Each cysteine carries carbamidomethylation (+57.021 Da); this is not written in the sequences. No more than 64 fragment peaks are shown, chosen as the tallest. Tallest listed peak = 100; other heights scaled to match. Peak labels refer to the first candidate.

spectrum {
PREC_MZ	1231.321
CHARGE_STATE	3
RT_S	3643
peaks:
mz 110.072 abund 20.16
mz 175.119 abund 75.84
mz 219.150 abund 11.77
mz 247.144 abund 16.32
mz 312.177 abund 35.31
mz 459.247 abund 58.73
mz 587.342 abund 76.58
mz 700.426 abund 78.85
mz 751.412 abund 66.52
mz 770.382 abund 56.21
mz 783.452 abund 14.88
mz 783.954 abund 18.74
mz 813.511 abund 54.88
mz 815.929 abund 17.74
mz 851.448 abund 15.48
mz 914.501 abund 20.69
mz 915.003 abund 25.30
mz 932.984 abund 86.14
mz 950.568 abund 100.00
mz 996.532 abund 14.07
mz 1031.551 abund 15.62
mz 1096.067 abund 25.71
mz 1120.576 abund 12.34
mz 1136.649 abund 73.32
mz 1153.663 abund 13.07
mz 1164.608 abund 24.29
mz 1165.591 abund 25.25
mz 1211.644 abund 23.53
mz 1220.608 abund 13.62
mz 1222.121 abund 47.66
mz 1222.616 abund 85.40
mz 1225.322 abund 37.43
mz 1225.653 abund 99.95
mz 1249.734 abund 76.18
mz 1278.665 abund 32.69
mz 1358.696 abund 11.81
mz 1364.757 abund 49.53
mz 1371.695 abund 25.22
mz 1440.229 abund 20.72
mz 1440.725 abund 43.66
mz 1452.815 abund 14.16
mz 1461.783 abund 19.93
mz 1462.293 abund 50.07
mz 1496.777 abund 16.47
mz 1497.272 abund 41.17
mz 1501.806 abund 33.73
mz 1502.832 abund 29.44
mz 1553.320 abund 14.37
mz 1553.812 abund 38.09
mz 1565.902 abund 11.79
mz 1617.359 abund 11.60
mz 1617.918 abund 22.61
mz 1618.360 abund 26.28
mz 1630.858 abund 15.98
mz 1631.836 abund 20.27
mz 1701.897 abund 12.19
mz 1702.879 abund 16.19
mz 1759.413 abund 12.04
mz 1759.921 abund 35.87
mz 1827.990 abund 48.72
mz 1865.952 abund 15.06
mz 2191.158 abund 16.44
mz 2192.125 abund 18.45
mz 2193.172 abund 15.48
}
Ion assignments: 175.119 [y1 +R], 312.177 [y2 +H], 459.247 [y3 +F], 587.342 [y4 +K], 700.426 [y5 +I], 813.511 [y6 +I], 950.568 [y7 +H], 1136.649 [y8 +W], 1249.734 [y9 +L], 1364.757 [y10 +D], 1501.806 [y11 +H], 751.412 [y11 2+], 1630.858 [y12 +E], 815.929 [y12 2+], 1701.897 [y13 +A], 851.448 [y13 2+], 932.984 [y14 2+ +Y], 1120.576 [y17 2+ +LFD], 1461.783 [y22 2+], 247.144 [b2 +VF], 770.382 [b7], 1153.663 [b10 +RKV], 1452.815 [b12 +WL], 1565.902 [b13 +L], 783.452 [b13 2+], 1827.990 [b15 +FD], 914.501 [b15 2+], 1031.551 [b17 2+ +YA], 2191.158 [b18 +E], 1096.067 [b18 2+], 1164.608 [b19 2+ +H], 1222.121 [b20 2+ +D], 1278.665 [b21 2+ +L], 1371.695 [b22 2+ +W], 1440.229 [b23 2+ +H], 1496.777 [b24 2+ +I], 1553.320 [b25 2+ +I], 1617.359 [b26 2+ +K], 1759.413 [b28 2+ +FH], 219.150 [a2], 1225.322 [precursor-H2O 3+], 1225.653 [precursor-NH3 3+], 110.072 [immonium H], 783.954 [b13 2+ 13C], 915.003 [b15 2+ 13C], 1222.616 [b20 2+ 13C], 1440.725 [b23 2+ 13C], 1462.293 [y22 2+ 13C], 1497.272 [b24 2+ 13C], 1553.812 [b25 2+ 13C], 1759.921 [b28 2+ 13C]
Suggested sequence: VFLSHADRKVWLLFDYAEHDLWHIIKFHR
Reliability: secure
Mods: none; Formula: C178H255N47O40; Calculated mass: 3690.9364 Da; Backbone bonds with an ion: 19 of 28; Species: Homo sapiens; Residues whose order the peaks leave open: V1-F2, L3-D7, R8-V10, W11-L12, F14-D15

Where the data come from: Source organism: Homo sapiens. Proteins were digested with trypsin. Note that fragmentation was by HCD.